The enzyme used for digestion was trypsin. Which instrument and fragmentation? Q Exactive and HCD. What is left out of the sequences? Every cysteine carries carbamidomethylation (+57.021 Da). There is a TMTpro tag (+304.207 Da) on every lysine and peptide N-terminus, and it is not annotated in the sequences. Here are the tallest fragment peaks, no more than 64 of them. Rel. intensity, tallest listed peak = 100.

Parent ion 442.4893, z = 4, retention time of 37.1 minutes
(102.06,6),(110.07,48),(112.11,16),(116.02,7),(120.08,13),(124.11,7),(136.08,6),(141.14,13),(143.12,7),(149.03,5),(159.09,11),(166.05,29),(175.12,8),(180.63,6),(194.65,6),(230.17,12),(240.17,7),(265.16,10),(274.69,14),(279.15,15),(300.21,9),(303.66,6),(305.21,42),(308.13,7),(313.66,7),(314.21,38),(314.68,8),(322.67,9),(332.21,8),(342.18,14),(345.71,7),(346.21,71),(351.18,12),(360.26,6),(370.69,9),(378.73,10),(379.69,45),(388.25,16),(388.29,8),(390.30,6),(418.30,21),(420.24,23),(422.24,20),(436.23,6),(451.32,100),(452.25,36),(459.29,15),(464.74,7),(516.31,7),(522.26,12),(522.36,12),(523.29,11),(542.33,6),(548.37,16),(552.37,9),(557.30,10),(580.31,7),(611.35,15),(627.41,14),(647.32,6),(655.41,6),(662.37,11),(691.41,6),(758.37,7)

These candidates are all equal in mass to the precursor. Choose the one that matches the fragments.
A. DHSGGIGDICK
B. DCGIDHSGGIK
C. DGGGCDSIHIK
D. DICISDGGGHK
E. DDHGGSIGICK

The answer is DHSGGIGDICK, option A. Ion types: b and y; matched: 12 for A, 2 for B, 2 for C, 2 for D and 4 for E.

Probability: 99%
What each peak is: 451.32: y1, 611.35: y2, 420.24: b1, 557.30: b2, 279.15: b2²⁺, 322.67: b3²⁺, 351.18: b4²⁺, 758.37: b5, 379.69: b5²⁺, 436.23: b6²⁺, 464.74: b7²⁺, 522.26: b8²⁺, 313.66: b3-H2O²⁺, 342.18: b4-H2O²⁺, 370.69: b5-H2O²⁺, 110.07: immonium H, 305.21: whole tag